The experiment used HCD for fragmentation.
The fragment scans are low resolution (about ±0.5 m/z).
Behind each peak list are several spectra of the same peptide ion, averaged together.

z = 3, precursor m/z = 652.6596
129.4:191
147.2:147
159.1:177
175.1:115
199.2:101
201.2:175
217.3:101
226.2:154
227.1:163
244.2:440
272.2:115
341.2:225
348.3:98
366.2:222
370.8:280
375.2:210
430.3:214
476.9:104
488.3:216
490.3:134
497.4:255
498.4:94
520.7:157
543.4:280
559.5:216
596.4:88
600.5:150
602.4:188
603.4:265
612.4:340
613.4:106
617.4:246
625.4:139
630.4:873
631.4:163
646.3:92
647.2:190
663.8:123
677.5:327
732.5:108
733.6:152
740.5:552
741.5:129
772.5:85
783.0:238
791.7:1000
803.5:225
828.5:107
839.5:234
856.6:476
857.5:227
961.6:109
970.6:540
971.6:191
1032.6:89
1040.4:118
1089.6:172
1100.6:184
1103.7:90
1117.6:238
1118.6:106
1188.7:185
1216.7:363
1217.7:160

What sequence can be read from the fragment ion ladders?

From precursor m/z 652.6596 and charge 3+, the neutral mass comes to 1954.957 Da.

Start at 19.018 (water plus a proton) and follow the y series from the C-terminus:
y1 147.2: +128.2 = K/Q
y2 244.2: +97.0 = P
y3 375.2: +131.0 = M
y4 490.3: +115.1 = D
y5 603.4: +113.1 = L/I
y6 740.5: +137.1 = H
y7 839.5: +99.0 = V
y9 1100.6: +261.1 = a gap that could be F + N, or M(+15.99) + N
MH+ minus the last y ion: 855.4 = unidentified residues

In the b series, reading runs from the N-terminus and begins at a proton (1.007):
b? 430.3: +429.3 = unidentified residues
b? 543.4: +113.1 = L/I
b? 630.4: +87.0 = S
b? 856.6: +226.2 = a gap that could be E + P, or L/I + L/I
b? 970.6: +114.0 = N
b? 1117.6: +147.0 = F
b? 1216.7: +99.1 = V

From these steps alone: [gap 429.3]LS[gap 226.2]NFVHLDMP(K/Q). L stands for leucine or isoleucine, which have the same mass.

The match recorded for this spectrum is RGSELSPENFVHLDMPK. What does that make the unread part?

429.3 = RGSE (calculated 429.197)
226.2 = PE (calculated 226.095)
Calculated mass 1954.957 Da; observed 1954.957 Da.

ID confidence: 99%
Identified fragments:
y1+: 147.2
y2+: 244.2
y3+: 375.2
y4+: 490.3
y5+: 603.4
y6+: 740.5
y6++: 370.8
y7+: 839.5
y9+: 1100.6
y11++: 663.8
y14++: 828.5
b4+: 430.3
b5+: 543.4
b5++: 272.2
b6+: 630.4
b8+: 856.6
b9+: 970.6
b10+: 1117.6
b10++: 559.5
b11+: 1216.7
b12++: 677.5
b14++: 791.7
b6-H2O+: 612.4
b9-H2O++: 476.9
a6+: 602.4
b6-H2O+ iso1: 613.4
b6+ iso1: 631.4
y6+ iso1: 741.5
b8+ iso1: 857.5
b9+ iso1: 971.6
b10+ iso1: 1118.6
b11+ iso1: 1217.7